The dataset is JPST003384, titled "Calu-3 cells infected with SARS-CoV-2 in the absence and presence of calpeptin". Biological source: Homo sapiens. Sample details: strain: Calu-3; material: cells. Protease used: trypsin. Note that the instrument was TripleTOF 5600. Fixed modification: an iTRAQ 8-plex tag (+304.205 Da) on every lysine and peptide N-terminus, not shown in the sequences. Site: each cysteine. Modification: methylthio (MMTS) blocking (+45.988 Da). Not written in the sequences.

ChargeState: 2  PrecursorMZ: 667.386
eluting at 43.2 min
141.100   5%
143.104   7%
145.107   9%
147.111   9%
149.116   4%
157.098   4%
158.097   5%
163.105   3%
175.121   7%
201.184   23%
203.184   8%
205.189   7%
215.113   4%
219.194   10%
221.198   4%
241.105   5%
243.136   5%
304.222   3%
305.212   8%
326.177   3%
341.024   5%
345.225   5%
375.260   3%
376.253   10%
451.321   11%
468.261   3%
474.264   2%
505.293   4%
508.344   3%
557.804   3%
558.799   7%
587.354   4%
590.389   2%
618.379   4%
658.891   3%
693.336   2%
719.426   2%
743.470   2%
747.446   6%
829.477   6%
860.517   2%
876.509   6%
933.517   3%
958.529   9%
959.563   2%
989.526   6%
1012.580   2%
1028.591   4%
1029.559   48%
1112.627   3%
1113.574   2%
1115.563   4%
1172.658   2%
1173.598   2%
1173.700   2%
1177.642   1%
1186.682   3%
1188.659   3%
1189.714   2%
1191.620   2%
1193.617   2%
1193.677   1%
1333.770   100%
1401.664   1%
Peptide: AELELELGR
Certainty: high, 90%
PTMs: only the fixed ones
Calculated mass: 1332.7556 Da
Fragment ions: 175.121 -> y1, 215.113 -> y2-NH3, 305.212 -> tag ion, 345.225 -> y3, 376.253 -> b1, 474.264 -> y4, 505.293 -> b2, 587.354 -> y5, 590.389 -> a3, 618.379 -> b3, 829.477 -> y7, 860.517 -> b5, 958.529 -> y8, 1333.770 -> precursor